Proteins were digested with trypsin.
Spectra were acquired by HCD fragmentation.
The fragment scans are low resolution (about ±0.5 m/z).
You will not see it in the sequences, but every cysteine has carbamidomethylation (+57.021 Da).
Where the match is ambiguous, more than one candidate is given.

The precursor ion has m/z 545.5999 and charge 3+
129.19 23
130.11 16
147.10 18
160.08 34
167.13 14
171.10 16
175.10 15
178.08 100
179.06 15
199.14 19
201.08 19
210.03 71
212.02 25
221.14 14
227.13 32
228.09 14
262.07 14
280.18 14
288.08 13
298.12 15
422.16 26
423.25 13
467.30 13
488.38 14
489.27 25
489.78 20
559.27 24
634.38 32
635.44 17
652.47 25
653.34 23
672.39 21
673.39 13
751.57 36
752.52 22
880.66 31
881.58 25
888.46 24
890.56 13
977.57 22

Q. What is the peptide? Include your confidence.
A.
1. KGTFAELSELHCDK: 99%

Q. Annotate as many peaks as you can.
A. 129.19 = y1-18 | 147.10 = y1 | 262.07 = y2 | 280.18 = y4(2+) | 422.16 = y3 | 488.38 = b5-17 | 559.27 = y4 | 634.38 = b6 | 635.44 = b6+i | 672.39 = y5 | 888.46 = y7

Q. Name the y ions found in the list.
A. y1, y2, y3, y4, y5 and y7.

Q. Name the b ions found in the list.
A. b6.